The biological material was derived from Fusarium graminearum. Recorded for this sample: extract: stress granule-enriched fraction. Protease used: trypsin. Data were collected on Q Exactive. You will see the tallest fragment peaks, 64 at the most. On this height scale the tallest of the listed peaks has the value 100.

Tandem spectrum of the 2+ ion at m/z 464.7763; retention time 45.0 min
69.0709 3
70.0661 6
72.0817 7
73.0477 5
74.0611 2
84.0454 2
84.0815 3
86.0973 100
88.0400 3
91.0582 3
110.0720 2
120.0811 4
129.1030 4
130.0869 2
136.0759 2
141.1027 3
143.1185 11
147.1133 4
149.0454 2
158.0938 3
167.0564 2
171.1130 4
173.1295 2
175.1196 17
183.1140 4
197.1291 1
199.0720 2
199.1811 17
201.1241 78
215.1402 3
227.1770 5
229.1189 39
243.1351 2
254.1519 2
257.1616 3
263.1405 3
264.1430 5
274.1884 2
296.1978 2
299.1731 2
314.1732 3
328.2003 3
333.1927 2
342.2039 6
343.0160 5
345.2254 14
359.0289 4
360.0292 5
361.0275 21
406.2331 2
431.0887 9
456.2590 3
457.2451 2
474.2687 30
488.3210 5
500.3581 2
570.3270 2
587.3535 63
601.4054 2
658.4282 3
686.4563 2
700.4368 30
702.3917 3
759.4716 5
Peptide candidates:
* DLILEAVR [confident]
Elemental formula: C41H73N11O13
Intensity explained: 77%
Cleavages seen: 6 of 7
Measured neutral mass: 927.538 Da
Order not shown by the fragments: D1-L2
Marked peaks:
mz,ion
72.0817,imm V
84.0454,imm E-H2O
86.0973,imm L/I
88.0400,a1
143.1185,internal-AV-CO
158.0938,y1-NH3
171.1130,internal-AV
175.1196,y1
199.1811,internal-LI-CO
201.1241,a2
215.1402,internal-LE-CO
227.1770,internal-LI
229.1189,b2
243.1351,internal-LE
257.1616,y2-NH3
274.1884,y2
314.1732,internal-LEA
328.2003,y3-NH3
342.2039,b3
345.2254,y3
456.2590,y4-H2O
457.2451,y4-NH3
474.2687,y4
570.3270,y5-NH3
587.3535,y5
700.4368,y6